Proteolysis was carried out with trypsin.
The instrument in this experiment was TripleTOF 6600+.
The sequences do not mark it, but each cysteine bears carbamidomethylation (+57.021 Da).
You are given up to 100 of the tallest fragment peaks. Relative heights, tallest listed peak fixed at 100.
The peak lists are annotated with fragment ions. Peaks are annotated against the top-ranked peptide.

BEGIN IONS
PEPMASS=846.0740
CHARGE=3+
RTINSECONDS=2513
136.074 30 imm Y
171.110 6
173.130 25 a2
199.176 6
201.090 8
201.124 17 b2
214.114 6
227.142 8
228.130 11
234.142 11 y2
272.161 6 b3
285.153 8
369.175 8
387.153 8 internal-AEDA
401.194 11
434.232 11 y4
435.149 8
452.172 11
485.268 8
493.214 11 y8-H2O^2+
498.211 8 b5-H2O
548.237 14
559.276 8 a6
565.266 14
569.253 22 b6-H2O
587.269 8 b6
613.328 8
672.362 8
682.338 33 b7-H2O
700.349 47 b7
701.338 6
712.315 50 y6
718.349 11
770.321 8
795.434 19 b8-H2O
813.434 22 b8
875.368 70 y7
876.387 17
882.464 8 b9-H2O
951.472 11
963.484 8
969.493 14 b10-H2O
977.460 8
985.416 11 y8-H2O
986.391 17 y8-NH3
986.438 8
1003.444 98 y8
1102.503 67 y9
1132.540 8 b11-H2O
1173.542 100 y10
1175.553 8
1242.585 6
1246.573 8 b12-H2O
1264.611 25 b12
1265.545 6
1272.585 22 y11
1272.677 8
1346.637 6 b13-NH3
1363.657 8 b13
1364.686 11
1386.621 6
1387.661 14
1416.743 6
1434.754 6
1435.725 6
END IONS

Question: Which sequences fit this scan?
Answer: SLAEDAILSSYNVAVQYYDEASK (0.99)

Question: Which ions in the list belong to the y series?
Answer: y2, y4, y6, y7, y8, y9, y10 and y11.

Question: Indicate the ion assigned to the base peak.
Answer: The identity of the m/z 1173.542 peak is y10: the last 10 residues (AVQYYDEASK), charge 1+.

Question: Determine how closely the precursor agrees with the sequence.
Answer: Calculated m/z: 846.0745; error: -0.6 ppm.